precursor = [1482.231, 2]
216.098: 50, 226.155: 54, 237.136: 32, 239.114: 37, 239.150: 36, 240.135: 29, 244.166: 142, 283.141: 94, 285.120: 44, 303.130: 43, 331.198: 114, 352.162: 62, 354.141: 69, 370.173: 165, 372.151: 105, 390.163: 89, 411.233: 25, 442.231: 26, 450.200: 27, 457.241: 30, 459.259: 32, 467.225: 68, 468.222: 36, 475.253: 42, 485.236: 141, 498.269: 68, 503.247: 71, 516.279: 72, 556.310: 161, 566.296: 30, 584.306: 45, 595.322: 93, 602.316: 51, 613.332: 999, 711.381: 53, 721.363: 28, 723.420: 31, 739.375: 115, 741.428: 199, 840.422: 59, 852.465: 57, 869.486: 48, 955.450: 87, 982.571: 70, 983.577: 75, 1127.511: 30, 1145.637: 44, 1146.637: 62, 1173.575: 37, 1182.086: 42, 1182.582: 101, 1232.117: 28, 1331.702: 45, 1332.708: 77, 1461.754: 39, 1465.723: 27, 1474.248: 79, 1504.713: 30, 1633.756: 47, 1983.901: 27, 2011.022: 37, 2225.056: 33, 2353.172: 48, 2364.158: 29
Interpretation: SSQSIVHTN[Deamidated]GNTYLEWYLQKPGQSPK
Posterior probability: 95%
PTMs: deamidation on N9
Formula: C132H199N35O43
Explained intensity: 77%
Bond coverage: 17 of 25
Observed mass: 2962.447 Da
Labelled peaks:
internal SQ: 216.098
y2-H2O: 226.155
internal VH: 237.136
internal HT: 239.114
y2: 244.166
internal PGQ: 283.141
b3-H2O: 285.120
b3: 303.130
y3: 331.198
internal HTN[Deamidated]: 354.141
internal PGQS: 370.173
b4-H2O: 372.151
b4: 390.163
internal QKPG: 411.233
y4-NH3: 442.231
y4: 459.259
internal PGQSP: 467.225
a5: 475.253
b5-H2O: 485.236
y5-H2O: 498.269
b5: 503.247
y5: 516.279
b6-H2O: 584.306
y6-H2O: 595.322
b6: 602.316
y6: 613.332
a7: 711.381
b7-H2O: 721.363
y7-H2O: 723.420
b7: 739.375
y7: 741.428
b8: 840.422
y8-NH3: 852.465
y8: 869.486
b9: 955.450
y9: 982.571
y9 iso1: 983.577
y10: 1145.637
y10 iso1: 1146.637
y11: 1331.702

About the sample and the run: Proteolytic enzyme: trypsin. Instrument: Q Exactive HF, HCD.